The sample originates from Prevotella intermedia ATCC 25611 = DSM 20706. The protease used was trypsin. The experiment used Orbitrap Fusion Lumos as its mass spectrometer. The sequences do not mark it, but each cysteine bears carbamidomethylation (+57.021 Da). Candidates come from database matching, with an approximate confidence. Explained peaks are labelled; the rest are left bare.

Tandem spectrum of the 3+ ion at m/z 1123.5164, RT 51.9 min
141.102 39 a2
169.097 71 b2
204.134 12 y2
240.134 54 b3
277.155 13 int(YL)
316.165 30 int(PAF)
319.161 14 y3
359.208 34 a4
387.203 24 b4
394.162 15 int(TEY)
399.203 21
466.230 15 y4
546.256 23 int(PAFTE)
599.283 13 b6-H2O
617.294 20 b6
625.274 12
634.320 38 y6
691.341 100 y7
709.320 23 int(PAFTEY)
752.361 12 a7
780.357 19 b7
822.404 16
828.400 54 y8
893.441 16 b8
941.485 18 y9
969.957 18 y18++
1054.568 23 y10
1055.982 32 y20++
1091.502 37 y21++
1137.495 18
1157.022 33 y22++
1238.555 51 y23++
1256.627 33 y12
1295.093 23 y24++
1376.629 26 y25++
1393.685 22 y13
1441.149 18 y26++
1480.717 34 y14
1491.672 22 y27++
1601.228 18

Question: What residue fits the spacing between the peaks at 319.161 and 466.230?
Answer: The distance between the peaks is 147.069, which fits the residue mass of phenylalanine (F), 147.068.

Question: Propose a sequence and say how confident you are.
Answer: APAFTEYLYMAGDANSWSHSDILHGPAFDGK
Posterior probability: 0.99

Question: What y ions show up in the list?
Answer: y2, y3, y4, y6, y7, y8, y9, y10, y12, y13, y14, y18, y20, y21, y22, y23, y24, y25, y26 and y27.

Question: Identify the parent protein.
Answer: Outer membrane protein SusF N-terminal domain-containing protein (CLI71_08165, A0A2A6EF33), residues 157 to 187 (not unique: other genes encoding it, 7).

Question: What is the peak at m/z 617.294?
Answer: m/z: 617.294 | Ion: b6 | Description: the first 6 residues (APAFTE), charge 1+